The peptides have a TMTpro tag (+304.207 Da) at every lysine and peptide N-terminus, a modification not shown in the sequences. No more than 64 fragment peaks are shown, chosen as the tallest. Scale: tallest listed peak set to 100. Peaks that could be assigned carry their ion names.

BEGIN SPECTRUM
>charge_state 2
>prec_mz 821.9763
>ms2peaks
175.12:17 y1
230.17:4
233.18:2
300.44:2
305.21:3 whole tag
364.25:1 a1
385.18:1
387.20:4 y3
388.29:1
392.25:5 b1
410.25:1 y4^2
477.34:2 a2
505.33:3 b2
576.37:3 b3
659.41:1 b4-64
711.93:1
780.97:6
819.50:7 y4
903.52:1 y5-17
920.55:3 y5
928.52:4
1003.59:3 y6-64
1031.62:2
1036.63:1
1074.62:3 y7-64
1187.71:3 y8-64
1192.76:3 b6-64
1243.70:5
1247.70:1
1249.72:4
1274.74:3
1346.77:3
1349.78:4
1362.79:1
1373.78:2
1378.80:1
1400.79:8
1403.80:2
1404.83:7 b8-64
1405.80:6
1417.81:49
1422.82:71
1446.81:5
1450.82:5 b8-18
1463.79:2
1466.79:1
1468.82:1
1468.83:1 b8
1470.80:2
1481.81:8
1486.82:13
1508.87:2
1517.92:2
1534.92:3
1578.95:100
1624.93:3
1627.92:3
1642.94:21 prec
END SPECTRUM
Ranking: {"SLAM[Oxidation]TKPDR": 0.90}
PTMs: oxidation on M4; Molecular formula: C58[13C]14H125N15[15N]4O21S; Intensity explained: 23%; Cleavages seen: 7 of 8; Protein's organism: Homo sapiens; Order taken from the database: P7-D8

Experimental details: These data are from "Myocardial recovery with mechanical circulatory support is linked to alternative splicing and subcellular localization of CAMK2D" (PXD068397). Sample organism: Homo sapiens. Digest: trypsin. The measurements were made on Q Exactive HF-X. Fragments with a clear isotope pattern were recalculated as singly charged ions.